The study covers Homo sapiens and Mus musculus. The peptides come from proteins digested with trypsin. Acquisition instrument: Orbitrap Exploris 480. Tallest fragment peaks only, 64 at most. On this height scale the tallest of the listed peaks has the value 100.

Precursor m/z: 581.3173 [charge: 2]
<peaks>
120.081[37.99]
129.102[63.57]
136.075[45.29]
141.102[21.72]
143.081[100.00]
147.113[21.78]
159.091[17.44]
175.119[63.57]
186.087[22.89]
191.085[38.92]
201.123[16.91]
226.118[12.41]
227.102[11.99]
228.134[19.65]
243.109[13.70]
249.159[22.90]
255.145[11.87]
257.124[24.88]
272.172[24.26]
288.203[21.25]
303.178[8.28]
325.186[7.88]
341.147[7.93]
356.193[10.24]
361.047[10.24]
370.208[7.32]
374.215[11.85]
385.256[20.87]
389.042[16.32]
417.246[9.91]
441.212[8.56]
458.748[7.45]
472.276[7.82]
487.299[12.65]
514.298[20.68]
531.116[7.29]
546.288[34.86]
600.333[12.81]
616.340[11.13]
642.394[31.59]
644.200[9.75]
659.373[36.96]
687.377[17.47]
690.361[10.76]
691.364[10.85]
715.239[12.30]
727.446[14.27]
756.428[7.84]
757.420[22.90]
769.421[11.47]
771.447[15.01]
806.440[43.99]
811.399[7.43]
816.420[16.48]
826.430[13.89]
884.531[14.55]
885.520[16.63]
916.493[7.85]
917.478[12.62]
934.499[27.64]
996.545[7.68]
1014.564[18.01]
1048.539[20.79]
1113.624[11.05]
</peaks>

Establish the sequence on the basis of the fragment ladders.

The precursor is at m/z 581.3173, its charge is 2+, and its neutral mass is 1160.620 Da.

y ions: C-terminus first, starting mass water plus a proton (19.018):
y1 175.119: +156.101 = R
y2 288.203: +113.084 = L/I
y3 417.246: +129.043 = E
y4 546.288: +129.042 = E
y5 659.373: +113.085 = L/I
y6 806.440: +147.067 = F
y7 934.499: +128.059 = Q
y8 1048.539: +114.040 = N
Intact peptide (MH+) less the final y ion: 113.09 = L/I

b ladder as read from the N-terminus, with a proton (1.007) as the base:
b2 228.134: +227.127 = a gap that could be A + R, or L/I + N, or Q + V
b3 356.193: +128.059 = Q
b5 616.340: +260.147 = a gap that could be F + L/I

The spectrum is assigned to INQFIEEIR, calculated mass 1160.619 Da. Caveat: nothing in these steps tells L from I.

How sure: high, 99%
Peak labels: 175.119 y1 | 288.203 y2 | 417.246 y3 | 546.288 y4 | 659.373 y5 | 806.440 y6 | 934.499 y7 | 1048.539 y8 | 228.134 b2 | 356.193 b3 | 616.340 b5 | 916.493 y7-H2O | 917.478 y7-NH3 | 458.748 y7-H2O²⁺ | 120.081 imm(F)